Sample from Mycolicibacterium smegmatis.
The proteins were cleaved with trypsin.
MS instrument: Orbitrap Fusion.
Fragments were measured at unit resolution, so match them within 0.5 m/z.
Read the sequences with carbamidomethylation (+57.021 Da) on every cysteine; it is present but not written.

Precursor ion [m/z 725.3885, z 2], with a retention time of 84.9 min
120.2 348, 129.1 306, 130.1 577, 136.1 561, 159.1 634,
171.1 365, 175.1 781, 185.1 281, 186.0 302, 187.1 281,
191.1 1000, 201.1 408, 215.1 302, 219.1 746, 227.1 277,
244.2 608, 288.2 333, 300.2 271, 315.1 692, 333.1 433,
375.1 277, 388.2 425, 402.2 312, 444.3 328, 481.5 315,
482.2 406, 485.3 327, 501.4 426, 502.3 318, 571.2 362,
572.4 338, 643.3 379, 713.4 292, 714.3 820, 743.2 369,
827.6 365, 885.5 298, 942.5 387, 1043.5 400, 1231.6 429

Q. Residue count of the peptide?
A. Residue count: 15.

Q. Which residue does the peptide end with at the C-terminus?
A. Arginine [R].

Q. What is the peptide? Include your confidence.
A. AFSTTDIAAAIGGVR
Confidence: 99%
Close rivals: none close

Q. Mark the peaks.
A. a2 191.1 | y8 714.3 | y1 175.1 | b2 219.1 | y13 1231.6 | y5 501.4 | y4 388.2 | b2-18 201.1 | y11 1043.5 | y10 942.5 | y7 643.3 | y9 827.6 | imm(F) 120.2 | b3-18 288.2

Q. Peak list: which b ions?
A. b2.

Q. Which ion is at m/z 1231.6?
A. At m/z 1231.6: y13, corresponding to the last 13 residues (STTDIAAAIGGVR), charge 1+.